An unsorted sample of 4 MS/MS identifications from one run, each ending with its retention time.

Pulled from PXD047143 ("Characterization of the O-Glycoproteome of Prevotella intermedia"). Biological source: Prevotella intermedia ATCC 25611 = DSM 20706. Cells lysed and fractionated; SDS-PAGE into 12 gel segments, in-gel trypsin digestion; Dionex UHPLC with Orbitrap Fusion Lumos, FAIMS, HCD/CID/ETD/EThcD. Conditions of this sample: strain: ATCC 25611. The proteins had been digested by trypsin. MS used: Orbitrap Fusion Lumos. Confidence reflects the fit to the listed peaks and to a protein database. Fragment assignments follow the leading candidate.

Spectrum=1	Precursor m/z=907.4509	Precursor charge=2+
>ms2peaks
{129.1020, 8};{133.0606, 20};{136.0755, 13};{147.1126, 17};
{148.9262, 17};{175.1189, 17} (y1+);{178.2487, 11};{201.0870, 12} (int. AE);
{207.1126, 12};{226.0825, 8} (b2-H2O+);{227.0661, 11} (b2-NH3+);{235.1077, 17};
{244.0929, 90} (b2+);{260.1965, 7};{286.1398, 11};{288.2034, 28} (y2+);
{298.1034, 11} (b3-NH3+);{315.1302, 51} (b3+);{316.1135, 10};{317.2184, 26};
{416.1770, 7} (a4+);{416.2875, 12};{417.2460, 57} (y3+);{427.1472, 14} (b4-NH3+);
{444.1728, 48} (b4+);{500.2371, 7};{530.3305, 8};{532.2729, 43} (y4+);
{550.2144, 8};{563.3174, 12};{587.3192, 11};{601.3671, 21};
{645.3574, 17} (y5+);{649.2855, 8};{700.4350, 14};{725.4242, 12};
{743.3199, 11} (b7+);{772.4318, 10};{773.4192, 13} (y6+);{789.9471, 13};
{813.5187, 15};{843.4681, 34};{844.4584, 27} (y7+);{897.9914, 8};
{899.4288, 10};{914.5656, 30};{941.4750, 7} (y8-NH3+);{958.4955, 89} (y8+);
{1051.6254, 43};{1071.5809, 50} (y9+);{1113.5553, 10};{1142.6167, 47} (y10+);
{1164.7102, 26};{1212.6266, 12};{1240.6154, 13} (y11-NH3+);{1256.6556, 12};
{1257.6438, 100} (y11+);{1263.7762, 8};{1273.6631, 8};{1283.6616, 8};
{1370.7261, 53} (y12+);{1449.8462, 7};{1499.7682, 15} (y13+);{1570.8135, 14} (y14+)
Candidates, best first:
#1 DQAEIDALNAQIN(+0.98)ELR, very high, 99%
RT: 44.7 min

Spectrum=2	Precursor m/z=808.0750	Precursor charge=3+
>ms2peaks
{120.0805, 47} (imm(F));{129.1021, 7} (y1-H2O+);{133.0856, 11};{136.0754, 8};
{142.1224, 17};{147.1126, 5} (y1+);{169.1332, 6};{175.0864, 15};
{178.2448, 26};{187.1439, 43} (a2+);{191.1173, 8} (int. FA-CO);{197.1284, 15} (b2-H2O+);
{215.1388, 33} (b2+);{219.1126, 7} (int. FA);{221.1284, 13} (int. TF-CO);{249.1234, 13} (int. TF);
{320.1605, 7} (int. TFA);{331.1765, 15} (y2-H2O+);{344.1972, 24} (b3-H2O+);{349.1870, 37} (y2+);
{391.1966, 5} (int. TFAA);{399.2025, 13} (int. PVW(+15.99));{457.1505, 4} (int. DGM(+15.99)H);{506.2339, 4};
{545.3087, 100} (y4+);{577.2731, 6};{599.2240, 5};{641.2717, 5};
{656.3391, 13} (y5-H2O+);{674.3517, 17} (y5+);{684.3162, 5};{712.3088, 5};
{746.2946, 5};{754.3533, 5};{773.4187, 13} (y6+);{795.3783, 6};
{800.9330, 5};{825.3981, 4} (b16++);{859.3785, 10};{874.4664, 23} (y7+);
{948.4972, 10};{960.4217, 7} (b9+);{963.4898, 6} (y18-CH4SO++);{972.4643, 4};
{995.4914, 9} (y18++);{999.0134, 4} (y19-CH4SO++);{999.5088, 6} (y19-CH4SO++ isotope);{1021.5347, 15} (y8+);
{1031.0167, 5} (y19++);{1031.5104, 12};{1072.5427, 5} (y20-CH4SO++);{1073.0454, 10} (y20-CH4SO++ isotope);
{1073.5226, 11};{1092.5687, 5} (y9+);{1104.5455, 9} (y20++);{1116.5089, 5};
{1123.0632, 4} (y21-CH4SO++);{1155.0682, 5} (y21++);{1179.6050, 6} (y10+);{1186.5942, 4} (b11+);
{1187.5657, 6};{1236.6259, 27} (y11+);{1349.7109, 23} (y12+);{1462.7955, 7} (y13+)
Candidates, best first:
#1 ITFAADGM(+15.99)HIIGSAFTVEPVW(+15.99)K, high, 85%
#2 ITFAADGMH(+15.99)IIGSAFTVEPVW(+15.99)K, very low, 5%
The fragments leave the site open.
RT: 47.4 min

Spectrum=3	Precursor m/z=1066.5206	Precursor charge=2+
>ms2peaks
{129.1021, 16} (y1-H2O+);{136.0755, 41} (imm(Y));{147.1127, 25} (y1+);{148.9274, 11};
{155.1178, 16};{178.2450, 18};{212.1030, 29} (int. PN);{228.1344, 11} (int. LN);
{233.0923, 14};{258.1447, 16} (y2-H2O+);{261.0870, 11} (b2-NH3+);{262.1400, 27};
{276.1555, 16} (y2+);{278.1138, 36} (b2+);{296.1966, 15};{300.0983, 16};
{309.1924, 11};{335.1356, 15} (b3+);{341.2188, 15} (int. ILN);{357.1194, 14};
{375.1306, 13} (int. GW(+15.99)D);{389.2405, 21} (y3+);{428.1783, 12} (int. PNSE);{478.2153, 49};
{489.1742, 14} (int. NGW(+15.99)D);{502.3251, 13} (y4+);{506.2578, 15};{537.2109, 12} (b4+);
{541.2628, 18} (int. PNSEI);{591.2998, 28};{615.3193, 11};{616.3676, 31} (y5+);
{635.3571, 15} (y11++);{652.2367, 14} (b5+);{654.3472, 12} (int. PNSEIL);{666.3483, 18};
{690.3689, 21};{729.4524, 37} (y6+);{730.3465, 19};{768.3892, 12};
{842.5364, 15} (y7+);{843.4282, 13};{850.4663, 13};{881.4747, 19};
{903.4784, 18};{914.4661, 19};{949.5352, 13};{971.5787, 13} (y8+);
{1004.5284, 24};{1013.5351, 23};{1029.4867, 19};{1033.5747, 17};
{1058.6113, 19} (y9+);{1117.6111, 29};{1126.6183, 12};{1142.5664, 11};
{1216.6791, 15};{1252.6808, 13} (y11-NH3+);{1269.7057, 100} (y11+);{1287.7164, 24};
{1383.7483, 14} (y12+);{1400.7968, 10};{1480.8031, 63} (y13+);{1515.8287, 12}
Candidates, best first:
#1 YNGW(+15.99)DPNPNSEILNLLEK, high, 90%
RT: 50.1 min

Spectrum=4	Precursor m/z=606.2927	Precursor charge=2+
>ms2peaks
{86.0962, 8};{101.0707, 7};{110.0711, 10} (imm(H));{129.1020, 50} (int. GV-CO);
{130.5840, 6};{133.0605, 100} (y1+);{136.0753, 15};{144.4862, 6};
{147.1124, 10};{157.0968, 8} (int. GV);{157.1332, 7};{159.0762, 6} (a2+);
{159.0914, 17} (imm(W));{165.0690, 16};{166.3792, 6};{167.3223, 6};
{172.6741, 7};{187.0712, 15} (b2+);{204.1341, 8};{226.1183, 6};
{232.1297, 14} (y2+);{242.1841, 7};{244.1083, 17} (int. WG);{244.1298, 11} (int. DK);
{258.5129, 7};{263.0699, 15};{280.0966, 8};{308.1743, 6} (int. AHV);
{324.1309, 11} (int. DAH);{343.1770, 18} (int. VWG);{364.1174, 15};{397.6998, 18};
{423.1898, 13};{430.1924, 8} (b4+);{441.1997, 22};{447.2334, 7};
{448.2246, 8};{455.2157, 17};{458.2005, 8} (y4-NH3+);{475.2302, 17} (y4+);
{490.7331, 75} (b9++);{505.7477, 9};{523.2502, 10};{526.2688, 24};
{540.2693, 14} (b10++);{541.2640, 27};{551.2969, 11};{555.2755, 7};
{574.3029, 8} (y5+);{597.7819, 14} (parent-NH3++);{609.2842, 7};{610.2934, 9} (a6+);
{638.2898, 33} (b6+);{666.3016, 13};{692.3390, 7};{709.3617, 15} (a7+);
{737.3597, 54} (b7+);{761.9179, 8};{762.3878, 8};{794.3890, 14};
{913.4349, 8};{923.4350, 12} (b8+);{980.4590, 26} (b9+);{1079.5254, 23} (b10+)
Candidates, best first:
#1 ADKDAHVWGVN, very high, 99%
RT: 24.8 min